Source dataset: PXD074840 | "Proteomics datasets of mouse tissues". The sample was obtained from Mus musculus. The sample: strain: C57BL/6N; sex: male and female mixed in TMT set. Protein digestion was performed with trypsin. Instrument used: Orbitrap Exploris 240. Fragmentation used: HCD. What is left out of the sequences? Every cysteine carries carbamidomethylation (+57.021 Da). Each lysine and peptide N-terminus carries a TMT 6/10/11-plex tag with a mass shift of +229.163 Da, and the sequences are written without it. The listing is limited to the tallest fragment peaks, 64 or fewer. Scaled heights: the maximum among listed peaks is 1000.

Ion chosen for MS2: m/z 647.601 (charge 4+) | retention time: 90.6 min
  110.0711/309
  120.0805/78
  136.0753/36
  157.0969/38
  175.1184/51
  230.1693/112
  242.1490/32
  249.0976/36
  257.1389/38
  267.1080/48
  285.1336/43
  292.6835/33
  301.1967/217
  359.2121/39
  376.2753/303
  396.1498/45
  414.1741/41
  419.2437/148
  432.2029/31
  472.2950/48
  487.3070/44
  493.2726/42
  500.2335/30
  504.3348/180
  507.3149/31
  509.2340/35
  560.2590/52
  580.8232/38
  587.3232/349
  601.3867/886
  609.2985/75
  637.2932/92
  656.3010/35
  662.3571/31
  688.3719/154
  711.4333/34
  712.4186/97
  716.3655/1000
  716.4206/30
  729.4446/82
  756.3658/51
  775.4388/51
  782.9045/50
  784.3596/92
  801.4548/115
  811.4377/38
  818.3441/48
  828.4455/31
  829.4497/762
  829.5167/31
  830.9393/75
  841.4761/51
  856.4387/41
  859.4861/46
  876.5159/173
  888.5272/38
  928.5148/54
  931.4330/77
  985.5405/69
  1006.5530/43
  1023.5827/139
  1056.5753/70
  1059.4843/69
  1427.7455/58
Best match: ELDELVGAIEEHFFQPQK (99%)
Molecular formula: C113[13C]8H185N25[15N]2O35
Explained intensity: 83%
Source protein: Phosphopentomutase (Pgm2, Q7TSV4)
Measured neutral mass: 2586.375 Da
Peak assignments: immonium H (110.0711), immonium F (120.0805), int. VG (157.0969), whole tag (230.1693), int. GAI (242.1490), int. EH-H2O (249.0976), int. HF-CO (257.1389), int. EH (267.1080), int. HF (285.1336), y3-NH3^2 (292.6835), y3^2 (301.1967), b1 (359.2121), y1 (376.2753), int. EEH (396.1498), int. EHF (414.1741), int. HFF (432.2029), b2 (472.2950), y2-NH3 (487.3070), y2 (504.3348), int. IEEH (509.2340), int. HFFQ (560.2590), y7^2 (580.8232), b3 (587.3232), y3 (601.3867), a4 (688.3719), y4-H2O (711.4333), y4-NH3 (712.4186), b4 (716.3655), y4 (729.4446), b12^2 (782.9045), a5 (801.4548), b5-H2O (811.4377), b5 (829.4497), b13^2 (856.4387), y5-NH3 (859.4861), y5 (876.5159), b6 (928.5148), b7 (985.5405), y6-NH3 (1006.5530), y6 (1023.5827), b8 (1056.5753), b11 (1427.7455)